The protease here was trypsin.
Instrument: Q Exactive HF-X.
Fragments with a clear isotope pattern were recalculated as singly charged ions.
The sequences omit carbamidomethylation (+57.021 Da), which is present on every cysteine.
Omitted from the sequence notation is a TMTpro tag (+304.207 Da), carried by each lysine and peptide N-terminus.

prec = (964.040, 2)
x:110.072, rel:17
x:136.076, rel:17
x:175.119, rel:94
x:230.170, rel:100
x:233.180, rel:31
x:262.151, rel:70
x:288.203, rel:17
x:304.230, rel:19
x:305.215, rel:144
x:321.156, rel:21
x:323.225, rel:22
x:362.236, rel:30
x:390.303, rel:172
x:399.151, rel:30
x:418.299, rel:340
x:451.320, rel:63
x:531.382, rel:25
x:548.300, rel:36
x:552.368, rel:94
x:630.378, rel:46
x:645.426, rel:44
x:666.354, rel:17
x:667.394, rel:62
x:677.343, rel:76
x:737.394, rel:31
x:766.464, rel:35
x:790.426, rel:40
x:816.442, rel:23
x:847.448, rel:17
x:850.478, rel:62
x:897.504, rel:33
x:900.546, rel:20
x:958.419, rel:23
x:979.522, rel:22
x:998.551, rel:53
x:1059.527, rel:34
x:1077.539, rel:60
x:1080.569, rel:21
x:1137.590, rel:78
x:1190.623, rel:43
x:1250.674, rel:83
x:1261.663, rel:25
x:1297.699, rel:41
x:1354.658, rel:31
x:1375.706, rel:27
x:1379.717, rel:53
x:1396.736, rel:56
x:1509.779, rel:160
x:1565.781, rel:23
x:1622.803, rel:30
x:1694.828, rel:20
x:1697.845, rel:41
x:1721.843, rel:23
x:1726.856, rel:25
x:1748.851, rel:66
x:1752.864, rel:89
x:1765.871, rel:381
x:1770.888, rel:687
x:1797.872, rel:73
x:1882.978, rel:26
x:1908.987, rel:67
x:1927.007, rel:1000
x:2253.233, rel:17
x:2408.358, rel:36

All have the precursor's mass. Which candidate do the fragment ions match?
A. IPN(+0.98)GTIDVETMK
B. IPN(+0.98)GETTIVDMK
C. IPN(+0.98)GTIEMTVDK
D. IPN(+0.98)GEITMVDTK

The peptide is IPN(+0.98)GEITMVDTK (D). Totals of matched b and y ions: 5 for A, 6 for B, 7 for C and 12 for D.

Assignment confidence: firm, 98%
Labelled peaks: intact tag = 305.22, a1 = 390.30, int PN(+0.98)GE = 399.15, b1 = 418.30, y1 = 451.32, y2 = 552.37, b3 = 630.38, y3 = 667.39, y4 = 766.46, b5 = 816.44, y5 = 897.50, y6 = 998.55, y9 = 1297.70, b10 = 1375.71, y11 = 1509.78